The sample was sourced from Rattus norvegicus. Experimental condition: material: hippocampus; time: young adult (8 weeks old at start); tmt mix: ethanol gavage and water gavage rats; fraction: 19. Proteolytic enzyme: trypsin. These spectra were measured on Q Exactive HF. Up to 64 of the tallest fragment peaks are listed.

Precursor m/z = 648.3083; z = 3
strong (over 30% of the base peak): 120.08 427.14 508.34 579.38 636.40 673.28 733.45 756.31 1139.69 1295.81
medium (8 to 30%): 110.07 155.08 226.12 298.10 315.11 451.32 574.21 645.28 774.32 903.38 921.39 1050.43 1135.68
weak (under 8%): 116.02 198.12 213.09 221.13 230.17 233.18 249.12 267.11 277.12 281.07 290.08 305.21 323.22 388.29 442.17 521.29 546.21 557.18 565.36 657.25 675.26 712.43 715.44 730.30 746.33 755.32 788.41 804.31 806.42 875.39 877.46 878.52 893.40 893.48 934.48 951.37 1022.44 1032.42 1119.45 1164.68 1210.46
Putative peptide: C(cam)HEFVTFEC(cam)PGAGK(tmtpro)
P(correct): 0.99
Modified residues: carbamidomethylation on C1, carbamidomethylation on C9 and a TMTpro tag on K14 | Elemental formula: C79[13C]7H128N20[15N]2O25S2 | Error: -0.4 ppm | Matched intensity: 74% | Cleavages seen: 12 of 13 | Organism: Rattus norvegicus
Assigned peaks: {"y1": 451.32, "y2": 508.34, "y3": 579.38, "y4": 636.40, "y5": 733.45, "y6": 893.48, "b2": 298.10, "b3": 427.14, "b4": 574.21, "b5": 673.28, "b6": 774.32, "b7": 921.39, "b8": 1050.43, "b9": 1210.46, "b6-18": 756.31, "b7-18": 903.38, "b8-18": 1032.42, "a4": 546.21, "a5": 645.28, "a6": 746.33, "a7": 893.40, "a8": 1022.44, "internal PG": 155.08, "internal TF-28": 221.13, "internal PGA": 226.12, "internal TF": 249.12, "internal HE": 267.11, "internal EF": 277.12, "internal EC(cam)": 290.08, "internal C(cam)PG": 315.11, "imm. H": 110.07, "imm. F": 120.08, "cleaved tag": 305.21}